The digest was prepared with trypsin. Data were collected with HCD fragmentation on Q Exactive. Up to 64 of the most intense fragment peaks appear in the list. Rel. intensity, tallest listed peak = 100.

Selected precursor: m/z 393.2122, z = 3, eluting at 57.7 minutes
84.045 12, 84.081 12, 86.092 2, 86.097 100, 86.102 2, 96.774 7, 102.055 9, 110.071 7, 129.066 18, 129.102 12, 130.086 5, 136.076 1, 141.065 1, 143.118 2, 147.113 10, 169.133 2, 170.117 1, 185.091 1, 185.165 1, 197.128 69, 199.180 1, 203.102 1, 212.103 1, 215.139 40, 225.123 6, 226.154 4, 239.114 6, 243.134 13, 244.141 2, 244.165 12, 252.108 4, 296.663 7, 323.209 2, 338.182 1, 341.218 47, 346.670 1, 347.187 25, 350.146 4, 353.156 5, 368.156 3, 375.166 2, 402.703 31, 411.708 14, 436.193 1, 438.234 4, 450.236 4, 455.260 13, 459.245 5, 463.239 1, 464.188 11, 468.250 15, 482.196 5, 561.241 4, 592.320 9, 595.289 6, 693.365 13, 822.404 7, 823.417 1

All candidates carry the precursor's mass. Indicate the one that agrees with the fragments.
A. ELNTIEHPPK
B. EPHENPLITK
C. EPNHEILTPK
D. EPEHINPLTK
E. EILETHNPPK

E, EILETHNPPK. b and y ions matched: 5 for A, 1 for B, 2 for C, 1 for D and 12 for E.

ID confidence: confident, 99%
Fragment annotation:
86.097	Imm-L/I
341.218	y3
215.139	a2
402.703	y7-H2O^2
347.187	y6^2
468.250	y8^2
411.708	y7^2
693.365	y6
455.260	y4
243.134	b2
244.165	y2
84.045	Imm-E-H2O
129.102	y1-H2O
84.081	Imm-K-NH3
147.113	y1
102.055	a1
592.320	y5
296.663	y5^2
822.404	y7
110.071	Imm-H
239.114	int. TH
225.123	b2-H2O
353.156	int. THN
459.245	y8-H2O^2
482.196	int. ETHN
130.086	y1-NH3
226.154	y2-H2O
252.108	int. HN
438.234	y4-NH3
350.146	int. ETH-H2O
368.156	int. ETH
323.209	y3-H2O
338.182	y6-H2O^2
212.103	int. NP